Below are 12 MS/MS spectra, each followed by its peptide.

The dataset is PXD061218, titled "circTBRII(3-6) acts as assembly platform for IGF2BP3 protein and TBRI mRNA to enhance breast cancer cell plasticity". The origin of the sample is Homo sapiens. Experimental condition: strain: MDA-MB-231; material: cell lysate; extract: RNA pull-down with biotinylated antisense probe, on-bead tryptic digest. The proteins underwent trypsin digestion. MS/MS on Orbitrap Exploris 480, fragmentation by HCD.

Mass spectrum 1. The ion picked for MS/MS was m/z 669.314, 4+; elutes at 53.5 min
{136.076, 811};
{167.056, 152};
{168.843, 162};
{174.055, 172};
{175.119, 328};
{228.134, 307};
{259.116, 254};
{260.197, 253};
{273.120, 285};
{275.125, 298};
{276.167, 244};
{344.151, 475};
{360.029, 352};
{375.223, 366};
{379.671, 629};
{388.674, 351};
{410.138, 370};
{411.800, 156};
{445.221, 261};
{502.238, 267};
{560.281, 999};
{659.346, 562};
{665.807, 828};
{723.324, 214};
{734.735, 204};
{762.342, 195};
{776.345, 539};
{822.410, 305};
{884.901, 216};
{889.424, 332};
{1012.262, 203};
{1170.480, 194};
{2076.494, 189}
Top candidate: HHNQSTAINLNNPESQSM[+15.9949]HLETR
P(correct): 90%
Modifications: oxidation on M18; Formula: C108H172N38O40S; Calculated monoisotopic mass: 2673.2314 Da; Explained intensity: 46%
Explained peaks: y1 = 175.119; y2 = 276.167; y11(2+) = 665.807; b2 = 275.125; b4(2+) = 259.116; b7 = 776.345; b7(2+) = 388.674; b8 = 889.424; b8(2+) = 445.221; b9(2+) = 502.238; b6-18(2+) = 344.151; b7-18(2+) = 379.671; b16-17(2+) = 884.901; internal-IN = 228.134

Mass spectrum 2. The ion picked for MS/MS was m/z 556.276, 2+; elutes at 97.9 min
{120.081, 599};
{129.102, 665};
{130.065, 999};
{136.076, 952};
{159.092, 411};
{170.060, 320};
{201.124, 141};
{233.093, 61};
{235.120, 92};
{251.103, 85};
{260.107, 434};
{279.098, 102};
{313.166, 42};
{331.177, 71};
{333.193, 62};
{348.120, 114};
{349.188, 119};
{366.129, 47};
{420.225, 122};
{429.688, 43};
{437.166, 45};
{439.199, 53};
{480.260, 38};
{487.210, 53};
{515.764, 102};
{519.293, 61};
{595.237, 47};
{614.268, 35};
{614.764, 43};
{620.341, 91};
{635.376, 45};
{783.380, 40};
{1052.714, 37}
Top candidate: KM[+15.9949]TTDVASSR
P(correct): 90%
Modifications: oxidation on M2; Formula: C43H78N14O18S; Calculated monoisotopic mass: 1110.5339 Da; Explained intensity: 6%
Explained peaks: y3 = 349.188; y4 = 420.225; y5 = 519.293; y3-18 = 331.177

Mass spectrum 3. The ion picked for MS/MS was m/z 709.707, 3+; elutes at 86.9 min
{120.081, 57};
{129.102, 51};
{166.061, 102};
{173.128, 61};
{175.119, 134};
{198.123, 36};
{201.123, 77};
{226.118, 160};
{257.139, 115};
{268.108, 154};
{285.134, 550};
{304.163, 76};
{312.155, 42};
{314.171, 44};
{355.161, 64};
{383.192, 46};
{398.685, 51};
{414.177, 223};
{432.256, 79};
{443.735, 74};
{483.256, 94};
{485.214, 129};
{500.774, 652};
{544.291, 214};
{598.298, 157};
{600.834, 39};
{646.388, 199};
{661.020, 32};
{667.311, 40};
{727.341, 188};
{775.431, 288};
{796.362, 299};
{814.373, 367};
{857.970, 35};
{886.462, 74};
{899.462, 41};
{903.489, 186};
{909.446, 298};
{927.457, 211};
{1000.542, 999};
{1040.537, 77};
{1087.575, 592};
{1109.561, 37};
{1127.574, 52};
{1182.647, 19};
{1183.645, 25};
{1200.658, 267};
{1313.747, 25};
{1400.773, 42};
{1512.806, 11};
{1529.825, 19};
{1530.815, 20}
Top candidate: FHEALESILSPQETLKER
P(correct): 99%
Modifications: none; Formula: C94H151N25O31; Calculated monoisotopic mass: 2126.1008 Da; Explained intensity: 92%
Explained peaks: y1 = 175.119; y2 = 304.163; y3 = 432.256; y5 = 646.388; y6 = 775.431; y7 = 903.489; y8 = 1000.542; y8(2+) = 500.774; y9 = 1087.575; y9(2+) = 544.291; y10 = 1200.658; y10(2+) = 600.834; y11 = 1313.747; y12 = 1400.773; y13 = 1529.825; b2 = 285.134; b3 = 414.177; b4 = 485.214; b5 = 598.298; b6 = 727.341; b7 = 814.373; b8 = 927.457; b9 = 1040.537; b10 = 1127.574; y7-17 = 886.462; y7-17(2+) = 443.735; y10-18 = 1182.647; b7-18 = 796.362; b7-18(2+) = 398.685; b8-18 = 909.446; b10-18 = 1109.561; a2 = 257.139; a8 = 899.462; internal-SI-28 = 173.128; internal-PQ-28 = 198.123; internal-SI = 201.123; internal-PQ = 226.118; internal-EAL = 314.171; internal-PQE = 355.161; immonium F = 120.081; y10-18 13C = 1183.645; y13 13C = 1530.815

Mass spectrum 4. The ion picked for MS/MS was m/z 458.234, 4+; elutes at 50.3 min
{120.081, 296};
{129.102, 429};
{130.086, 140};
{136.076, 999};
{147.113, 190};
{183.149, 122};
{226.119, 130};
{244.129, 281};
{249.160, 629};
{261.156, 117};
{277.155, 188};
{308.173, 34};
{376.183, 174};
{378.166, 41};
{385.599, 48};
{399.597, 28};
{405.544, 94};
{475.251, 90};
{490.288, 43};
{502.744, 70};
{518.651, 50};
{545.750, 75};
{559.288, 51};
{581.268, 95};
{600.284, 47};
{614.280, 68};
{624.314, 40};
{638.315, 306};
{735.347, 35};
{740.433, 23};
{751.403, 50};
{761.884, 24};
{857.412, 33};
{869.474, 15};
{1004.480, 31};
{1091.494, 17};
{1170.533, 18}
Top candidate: HGIGTDATHAEHIETIK
P(correct): 90%
Modifications: none; Formula: C78H124N24O27; Calculated monoisotopic mass: 1828.9068 Da; Explained intensity: 23%
Explained peaks: y1 = 147.113; y4 = 490.288; y6 = 740.433; y7 = 869.474; y14(2+) = 761.884; b3 = 308.173; b6 = 581.268; b11(2+) = 545.750; b12(2+) = 614.280; b14(2+) = 735.347; y1-18 = 129.102; y1-17 = 130.086

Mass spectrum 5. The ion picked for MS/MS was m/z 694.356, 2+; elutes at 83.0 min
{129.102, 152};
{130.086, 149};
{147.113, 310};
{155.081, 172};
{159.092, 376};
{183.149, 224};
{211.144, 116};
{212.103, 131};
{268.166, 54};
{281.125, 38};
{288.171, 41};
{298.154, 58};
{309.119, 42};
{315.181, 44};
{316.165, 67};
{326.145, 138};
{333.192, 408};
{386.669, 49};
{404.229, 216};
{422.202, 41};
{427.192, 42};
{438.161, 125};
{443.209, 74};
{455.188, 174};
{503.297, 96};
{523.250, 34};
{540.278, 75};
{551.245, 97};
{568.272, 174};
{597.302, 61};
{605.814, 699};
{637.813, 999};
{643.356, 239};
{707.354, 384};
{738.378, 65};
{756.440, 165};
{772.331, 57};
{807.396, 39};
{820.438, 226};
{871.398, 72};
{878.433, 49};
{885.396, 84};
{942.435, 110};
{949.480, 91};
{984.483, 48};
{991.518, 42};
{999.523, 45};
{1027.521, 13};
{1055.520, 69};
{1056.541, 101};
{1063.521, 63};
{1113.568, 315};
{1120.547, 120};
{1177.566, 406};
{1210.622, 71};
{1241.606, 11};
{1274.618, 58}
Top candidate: LPGGNEIGM[+15.9949]VAWK
P(correct): 99%
Modifications: oxidation on M9; Formula: C62H98N16O18S; Calculated monoisotopic mass: 1386.6966 Da; Explained intensity: 88%
Explained peaks: y1 = 147.113; y2 = 333.192; y3 = 404.229; y4 = 503.297; y6 = 707.354; y7 = 820.438; y8 = 949.480; y9 = 1063.521; y10 = 1120.547; y11 = 1177.566; y12 = 1274.618; y12(2+) = 637.813; b2 = 211.144; b3 = 268.166; b6 = 568.272; b8 = 738.378; b10 = 984.483; b11 = 1055.520; b12 = 1241.606; y1-18 = 129.102; y1-17 = 130.086; y2-18 = 315.181; y2-17 = 316.165; y6-64 = 643.356; y7-64 = 756.440; y9-64 = 999.523; y10-64 = 1056.541; y11-64 = 1113.568; y12-64 = 1210.622; y12-64(2+) = 605.814; b5-17 = 422.202; b6-17 = 551.245; b11-64 = 991.518; a2 = 183.149; a6 = 540.278; a11 = 1027.521; internal-PG = 155.081; internal-PGG = 212.103; internal-PGGN = 326.145; internal-PGGNE = 455.188; immonium W = 159.092

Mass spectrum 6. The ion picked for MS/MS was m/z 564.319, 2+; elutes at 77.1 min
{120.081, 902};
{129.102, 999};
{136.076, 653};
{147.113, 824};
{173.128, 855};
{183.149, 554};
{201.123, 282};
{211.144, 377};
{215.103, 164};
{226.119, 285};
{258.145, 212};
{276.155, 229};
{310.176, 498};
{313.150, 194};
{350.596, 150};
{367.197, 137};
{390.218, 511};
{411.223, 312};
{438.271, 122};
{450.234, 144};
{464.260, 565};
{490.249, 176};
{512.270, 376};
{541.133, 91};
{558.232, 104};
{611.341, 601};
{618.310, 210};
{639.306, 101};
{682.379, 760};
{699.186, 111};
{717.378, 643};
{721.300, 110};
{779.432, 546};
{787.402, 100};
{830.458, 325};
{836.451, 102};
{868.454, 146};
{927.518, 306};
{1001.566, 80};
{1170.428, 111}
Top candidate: SLPLVQVDEK
P(correct): 99%
Modifications: none; Formula: C50H86N12O17; Calculated monoisotopic mass: 1126.6234 Da; Explained intensity: 41%
Explained peaks: y1 = 147.113; y2 = 276.155; y4 = 490.249; y5 = 618.310; y6 = 717.378; y7 = 830.458; y8 = 927.518; y8(2+) = 464.260; b2 = 201.123; y1-18 = 129.102; y2-18 = 258.145; a2 = 173.128; internal-PLVQ = 438.271

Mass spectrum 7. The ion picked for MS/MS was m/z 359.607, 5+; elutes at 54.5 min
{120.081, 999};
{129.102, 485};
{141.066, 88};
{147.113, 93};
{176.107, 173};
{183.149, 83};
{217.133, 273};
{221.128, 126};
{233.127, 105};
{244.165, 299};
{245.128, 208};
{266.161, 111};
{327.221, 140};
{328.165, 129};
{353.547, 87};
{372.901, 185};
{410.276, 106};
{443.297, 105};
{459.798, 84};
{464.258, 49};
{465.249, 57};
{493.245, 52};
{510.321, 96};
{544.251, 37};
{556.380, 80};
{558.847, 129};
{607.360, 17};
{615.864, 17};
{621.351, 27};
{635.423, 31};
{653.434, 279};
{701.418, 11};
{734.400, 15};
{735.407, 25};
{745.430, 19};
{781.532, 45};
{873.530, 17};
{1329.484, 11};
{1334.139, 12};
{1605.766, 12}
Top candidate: FTPFANPTHKPLAKPK
P(correct): 98%
Modifications: none; Formula: C86H132N22O20; Calculated monoisotopic mass: 1792.9988 Da; Explained intensity: 85%
Explained peaks: y1 = 147.113; y2 = 244.165; y4 = 443.297; y5 = 556.380; y6 = 653.434; y6(2+) = 327.221; y7 = 781.532; y8(2+) = 459.798; y9(2+) = 510.321; y10(2+) = 558.847; y10(3+) = 372.901; y11(2+) = 615.864; b4 = 493.245; y1-18 = 129.102; y11-17(2+) = 607.360; b3-18 = 328.165; a2 = 221.128; a4 = 465.249; internal-PF-28 = 217.133; internal-PF = 245.128; internal-HK = 266.161; internal-KPLA = 410.276; internal-PTHK = 464.258; immonium F = 120.081

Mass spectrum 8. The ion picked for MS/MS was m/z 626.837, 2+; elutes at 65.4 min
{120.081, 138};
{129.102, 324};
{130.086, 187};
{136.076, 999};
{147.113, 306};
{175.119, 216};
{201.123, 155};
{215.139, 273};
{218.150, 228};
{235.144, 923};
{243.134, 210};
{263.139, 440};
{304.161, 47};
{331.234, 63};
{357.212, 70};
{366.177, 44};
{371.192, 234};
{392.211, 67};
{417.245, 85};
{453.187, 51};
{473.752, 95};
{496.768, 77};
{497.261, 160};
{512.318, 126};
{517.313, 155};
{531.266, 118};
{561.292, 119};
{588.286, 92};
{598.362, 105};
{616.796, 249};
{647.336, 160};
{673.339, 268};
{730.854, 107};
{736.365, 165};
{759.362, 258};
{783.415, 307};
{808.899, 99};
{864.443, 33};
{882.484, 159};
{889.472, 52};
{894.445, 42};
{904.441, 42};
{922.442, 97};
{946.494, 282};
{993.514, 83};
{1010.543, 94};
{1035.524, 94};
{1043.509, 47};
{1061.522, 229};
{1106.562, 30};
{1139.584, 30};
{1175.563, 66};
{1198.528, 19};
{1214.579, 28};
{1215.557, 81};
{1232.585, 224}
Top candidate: LEQVHEWLAK
P(correct): 99%
Modifications: none; Formula: C58H89N15O16; Calculated monoisotopic mass: 1251.6612 Da; Explained intensity: 40%
Explained peaks: y1 = 147.113; y2 = 218.150; y3 = 331.234; y4 = 517.313; y6 = 783.415; y6(2+) = 392.211; y7 = 882.484; y8 = 1010.543; y9 = 1139.584; b2 = 243.134; b3 = 371.192; b5(2+) = 304.161; b6 = 736.365; b7 = 922.442; b8 = 1035.524; b9 = 1106.562; y1-18 = 129.102; y1-17 = 130.086; y2-17 = 201.123; y8-17 = 993.514; y8-18(2+) = 496.768; y8-17(2+) = 497.261; y9-18(2+) = 561.292; a2 = 215.139; a7 = 894.445; internal-VHE = 366.177; internal-HEW = 453.187

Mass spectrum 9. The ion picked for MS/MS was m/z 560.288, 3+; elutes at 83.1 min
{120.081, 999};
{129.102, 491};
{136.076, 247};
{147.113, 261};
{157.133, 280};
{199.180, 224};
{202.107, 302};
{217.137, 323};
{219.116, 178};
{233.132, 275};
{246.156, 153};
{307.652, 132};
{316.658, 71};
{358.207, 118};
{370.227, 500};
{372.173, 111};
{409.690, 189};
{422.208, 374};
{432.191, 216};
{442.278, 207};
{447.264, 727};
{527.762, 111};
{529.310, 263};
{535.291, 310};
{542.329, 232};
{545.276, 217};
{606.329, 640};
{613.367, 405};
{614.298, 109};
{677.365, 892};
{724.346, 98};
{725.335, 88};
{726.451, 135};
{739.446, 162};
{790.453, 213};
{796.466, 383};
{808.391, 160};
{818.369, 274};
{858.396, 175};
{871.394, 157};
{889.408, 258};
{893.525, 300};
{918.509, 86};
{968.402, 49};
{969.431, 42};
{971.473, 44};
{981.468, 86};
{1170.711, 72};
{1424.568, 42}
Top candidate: M[+15.9949]VGQLSEGAIAAIM[+15.9949]QK
P(correct): 99%
Modifications: oxidation on M1 and oxidation on M14; Formula: C70H123N19O24S2; Calculated monoisotopic mass: 1677.8430 Da; Explained intensity: 45%
Explained peaks: y1 = 147.113; y3 = 422.208; y4 = 535.291; y5 = 606.329; y6 = 677.365; y7 = 790.453; y9 = 918.509; b4 = 432.191; b5 = 545.276; b8 = 818.369; b9 = 889.408; y1-18 = 129.102; y3-64 = 358.207; y5-64 = 542.329; y6-64 = 613.367; y7-64 = 726.451; b6-18 = 614.298; b9-18 = 871.394; a2 = 219.116

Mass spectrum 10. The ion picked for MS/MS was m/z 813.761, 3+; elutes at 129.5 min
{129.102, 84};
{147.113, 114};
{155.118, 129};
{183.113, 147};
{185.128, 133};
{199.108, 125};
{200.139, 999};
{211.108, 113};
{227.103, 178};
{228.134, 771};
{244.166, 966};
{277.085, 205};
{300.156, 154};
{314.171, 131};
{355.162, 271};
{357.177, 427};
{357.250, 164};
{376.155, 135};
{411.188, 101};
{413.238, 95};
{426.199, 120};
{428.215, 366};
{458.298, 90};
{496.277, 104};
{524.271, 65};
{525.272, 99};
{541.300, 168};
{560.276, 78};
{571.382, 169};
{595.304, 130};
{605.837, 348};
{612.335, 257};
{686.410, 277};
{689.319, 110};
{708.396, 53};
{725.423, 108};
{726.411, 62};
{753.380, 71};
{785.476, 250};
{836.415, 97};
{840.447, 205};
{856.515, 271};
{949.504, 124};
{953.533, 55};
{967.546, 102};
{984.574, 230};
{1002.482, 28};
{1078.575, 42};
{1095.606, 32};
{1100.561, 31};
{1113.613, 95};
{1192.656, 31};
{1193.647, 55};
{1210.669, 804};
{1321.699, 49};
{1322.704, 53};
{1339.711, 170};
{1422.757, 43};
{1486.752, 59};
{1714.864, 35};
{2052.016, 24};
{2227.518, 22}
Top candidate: NLEALALDLM[+15.9949]EPEQAVDLTLPK
P(correct): 99%
Modifications: oxidation on M10; Formula: C107H179N25O37S; Calculated monoisotopic mass: 2438.2614 Da; Explained intensity: 90%
Explained peaks: y1 = 147.113; y2 = 244.166; y3 = 357.250; y4 = 458.298; y5 = 571.382; y6 = 686.410; y7 = 785.476; y8 = 856.515; y9 = 984.574; y10 = 1113.613; y11 = 1210.669; y11(2+) = 605.837; y12 = 1339.711; y13 = 1486.752; y15 = 1714.864; b2 = 228.134; b3 = 357.177; b4 = 428.215; b5 = 541.300; b6 = 612.335; b7 = 725.423; b8 = 840.447; b9 = 953.533; b10 = 1100.561; y1-18 = 129.102; y9-17 = 967.546; y10-18 = 1095.606; y11-18 = 1192.656; y11-17 = 1193.647; y12-18 = 1321.699; y13-64 = 1422.757; b2-17 = 211.108; b4-17 = 411.188; b5-17 = 524.271; b6-17 = 595.304; b7-17 = 708.396; a2 = 200.139; internal-AL = 185.128; internal-EP-28 = 199.108; internal-EP = 227.103; internal-M[+15.9949]E = 277.085; internal-ALD = 300.156; internal-LEA = 314.171; internal-PEQ = 355.162; internal-DLM[+15.9949] = 376.155; internal-LALD = 413.238; internal-PEQA = 426.199; y12-18 13C = 1322.704

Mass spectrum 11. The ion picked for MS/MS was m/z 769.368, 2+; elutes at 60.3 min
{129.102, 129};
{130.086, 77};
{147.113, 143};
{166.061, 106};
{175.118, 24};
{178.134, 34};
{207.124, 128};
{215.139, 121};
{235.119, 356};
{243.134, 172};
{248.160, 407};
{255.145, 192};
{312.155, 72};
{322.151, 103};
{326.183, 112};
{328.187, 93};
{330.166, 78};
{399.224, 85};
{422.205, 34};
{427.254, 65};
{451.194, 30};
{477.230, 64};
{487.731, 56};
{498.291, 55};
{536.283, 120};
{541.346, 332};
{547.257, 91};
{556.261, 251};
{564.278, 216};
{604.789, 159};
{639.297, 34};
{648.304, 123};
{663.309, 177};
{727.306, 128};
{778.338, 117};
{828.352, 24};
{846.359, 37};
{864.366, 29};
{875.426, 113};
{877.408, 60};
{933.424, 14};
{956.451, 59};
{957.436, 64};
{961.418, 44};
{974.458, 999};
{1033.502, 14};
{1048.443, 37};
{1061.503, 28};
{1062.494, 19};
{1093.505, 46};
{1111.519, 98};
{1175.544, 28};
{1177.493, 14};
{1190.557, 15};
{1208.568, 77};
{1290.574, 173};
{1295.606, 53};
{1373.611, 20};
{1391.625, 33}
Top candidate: IESPHPVDWNDTK
P(correct): 99%
Modifications: none; Formula: C68H100N18O23; Calculated monoisotopic mass: 1536.7209 Da; Explained intensity: 79%
Explained peaks: y1 = 147.113; y2 = 248.160; y4 = 477.230; y5 = 663.309; y6 = 778.338; y7 = 877.408; y8 = 974.458; y8(2+) = 487.731; y9 = 1111.519; y9(2+) = 556.261; y10 = 1208.568; y10(2+) = 604.789; y11 = 1295.606; y11(2+) = 648.304; b2 = 243.134; b3 = 330.166; b5 = 564.278; b8 = 875.426; b9 = 1061.503; b10 = 1175.544; b11 = 1290.574; b12 = 1391.625; y1-18 = 129.102; y1-17 = 130.086; y8-18 = 956.451; y8-17 = 957.436; y9-18 = 1093.505; y9-18(2+) = 547.257; y10-18 = 1190.557; y11-18(2+) = 639.297; b3-18 = 312.155; b12-18 = 1373.611; a2 = 215.139; a5 = 536.283; internal-PH-28 = 207.124; internal-PH = 235.119; internal-SPH = 322.151; internal-ESPH = 451.194; internal-PVDWND = 727.306

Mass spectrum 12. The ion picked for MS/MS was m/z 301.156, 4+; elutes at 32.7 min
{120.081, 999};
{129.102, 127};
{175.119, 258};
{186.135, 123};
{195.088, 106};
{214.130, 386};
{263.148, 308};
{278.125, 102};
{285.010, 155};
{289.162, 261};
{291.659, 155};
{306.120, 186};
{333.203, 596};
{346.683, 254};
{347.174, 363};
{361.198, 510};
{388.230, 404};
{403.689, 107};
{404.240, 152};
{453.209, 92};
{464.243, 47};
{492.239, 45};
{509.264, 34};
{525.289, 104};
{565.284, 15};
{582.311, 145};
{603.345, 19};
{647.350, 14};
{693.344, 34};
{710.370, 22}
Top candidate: RGFMQGHVNR
P(correct): 99%
Modifications: none; Formula: C50H80N20O13S; Calculated monoisotopic mass: 1200.5934 Da; Explained intensity: 80%
Explained peaks: y1 = 175.119; y2 = 289.162; y3 = 388.230; y4 = 525.289; y4(2+) = 263.148; y5 = 582.311; y5(2+) = 291.659; y6 = 710.370; b2 = 214.130; b3 = 361.198; b4 = 492.239; y5-17 = 565.284; y6-17 = 693.344; y6-17(2+) = 347.174; a2 = 186.135; a3 = 333.203; a4 = 464.243; internal-GH = 195.088; immonium F = 120.081